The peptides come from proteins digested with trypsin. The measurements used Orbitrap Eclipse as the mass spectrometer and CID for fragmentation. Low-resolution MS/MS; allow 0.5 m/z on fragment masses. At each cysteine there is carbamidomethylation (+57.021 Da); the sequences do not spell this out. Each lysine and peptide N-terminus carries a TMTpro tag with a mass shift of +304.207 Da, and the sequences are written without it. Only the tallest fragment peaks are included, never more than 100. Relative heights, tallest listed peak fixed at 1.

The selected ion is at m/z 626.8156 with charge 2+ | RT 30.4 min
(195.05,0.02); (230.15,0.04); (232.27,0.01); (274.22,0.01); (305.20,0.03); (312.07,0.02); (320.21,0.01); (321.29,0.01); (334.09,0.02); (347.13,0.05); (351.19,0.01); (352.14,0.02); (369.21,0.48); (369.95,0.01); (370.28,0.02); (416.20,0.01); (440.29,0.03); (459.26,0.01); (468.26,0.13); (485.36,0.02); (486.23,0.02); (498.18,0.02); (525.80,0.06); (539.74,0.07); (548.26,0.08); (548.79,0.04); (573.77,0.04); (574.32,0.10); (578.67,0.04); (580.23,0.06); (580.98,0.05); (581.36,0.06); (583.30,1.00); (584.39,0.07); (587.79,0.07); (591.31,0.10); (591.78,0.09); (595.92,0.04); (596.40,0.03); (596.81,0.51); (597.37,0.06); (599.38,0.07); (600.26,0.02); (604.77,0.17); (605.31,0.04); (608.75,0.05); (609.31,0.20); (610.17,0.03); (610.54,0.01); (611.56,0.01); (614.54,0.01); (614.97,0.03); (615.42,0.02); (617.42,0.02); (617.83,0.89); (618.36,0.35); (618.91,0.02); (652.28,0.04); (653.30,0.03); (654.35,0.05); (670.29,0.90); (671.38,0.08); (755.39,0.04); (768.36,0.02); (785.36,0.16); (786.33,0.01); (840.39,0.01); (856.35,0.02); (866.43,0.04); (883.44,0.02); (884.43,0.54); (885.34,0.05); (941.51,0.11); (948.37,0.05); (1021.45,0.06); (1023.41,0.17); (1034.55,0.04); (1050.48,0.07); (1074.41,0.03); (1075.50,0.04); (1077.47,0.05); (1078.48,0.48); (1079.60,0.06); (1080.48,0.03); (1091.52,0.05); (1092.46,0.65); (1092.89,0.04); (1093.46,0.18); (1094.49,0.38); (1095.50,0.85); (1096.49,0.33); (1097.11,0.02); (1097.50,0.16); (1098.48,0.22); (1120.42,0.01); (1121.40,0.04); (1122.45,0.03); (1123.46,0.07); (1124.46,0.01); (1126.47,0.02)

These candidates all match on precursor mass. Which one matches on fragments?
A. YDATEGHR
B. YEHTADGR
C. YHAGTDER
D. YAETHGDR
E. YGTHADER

A; YDATEGHR. Matching b and y ions: 14 for A, 8 for B, 5 for C, 5 for D and 5 for E.

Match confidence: high
Marked peaks:
m/z 369.21: y3
m/z 440.29: a1
m/z 468.26: b1
m/z 581.36: y5-H2O
m/z 583.30: b2
m/z 584.39: b2 13C
m/z 599.38: y5
m/z 600.26: y5 13C
m/z 617.83: p-H2O++
m/z 652.28: y6-H2O
m/z 654.35: b3
m/z 670.29: y6
m/z 671.38: y6 13C
m/z 755.39: b4
m/z 768.36: y7-NH3
m/z 785.36: y7
m/z 786.33: y7 13C
m/z 866.43: b5-H2O
m/z 884.43: b5
m/z 885.34: b5 13C
m/z 941.51: b6
m/z 1050.48: a7
m/z 1078.48: b7
m/z 1079.60: b7 13C